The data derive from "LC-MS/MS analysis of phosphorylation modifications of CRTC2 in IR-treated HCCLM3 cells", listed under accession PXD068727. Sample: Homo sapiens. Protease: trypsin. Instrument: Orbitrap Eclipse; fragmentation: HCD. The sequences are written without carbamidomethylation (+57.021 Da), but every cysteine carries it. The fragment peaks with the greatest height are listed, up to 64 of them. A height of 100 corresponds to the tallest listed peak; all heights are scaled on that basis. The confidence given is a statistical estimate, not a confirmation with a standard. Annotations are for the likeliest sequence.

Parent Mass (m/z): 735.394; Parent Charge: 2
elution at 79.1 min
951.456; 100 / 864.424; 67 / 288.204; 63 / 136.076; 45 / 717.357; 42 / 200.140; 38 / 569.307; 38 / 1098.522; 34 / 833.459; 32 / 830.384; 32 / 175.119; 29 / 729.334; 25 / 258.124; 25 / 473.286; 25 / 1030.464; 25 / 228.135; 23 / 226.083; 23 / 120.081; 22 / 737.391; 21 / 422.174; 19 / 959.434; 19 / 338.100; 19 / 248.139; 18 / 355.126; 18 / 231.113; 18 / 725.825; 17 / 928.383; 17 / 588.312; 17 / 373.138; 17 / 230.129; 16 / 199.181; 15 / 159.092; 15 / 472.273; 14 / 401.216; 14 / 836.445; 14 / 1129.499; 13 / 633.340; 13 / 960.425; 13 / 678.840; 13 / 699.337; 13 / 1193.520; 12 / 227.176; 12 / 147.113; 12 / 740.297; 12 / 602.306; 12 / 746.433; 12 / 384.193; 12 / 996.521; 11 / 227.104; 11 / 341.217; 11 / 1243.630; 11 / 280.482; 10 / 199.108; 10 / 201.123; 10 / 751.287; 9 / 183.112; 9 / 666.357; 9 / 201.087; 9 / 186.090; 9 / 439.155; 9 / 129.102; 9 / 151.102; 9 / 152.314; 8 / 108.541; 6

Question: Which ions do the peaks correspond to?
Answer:
175.119: y1 +R
288.204: y2 +L
633.340: y5 +VMD
746.433: y6 +L
833.459: y7 +S
1243.630: y11
227.176: b2 +LL
199.181: a2

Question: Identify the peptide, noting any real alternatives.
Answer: LLADSHSLVMDLR
ID confidence: high, 99%
Probably mixed in: ENEFSFEDNAIR/2 at m/z 735.83, with b3 373.138, y4 473.286, y5 588.312, y6 717.357, y7 864.424, y8 951.456, y9 1098.522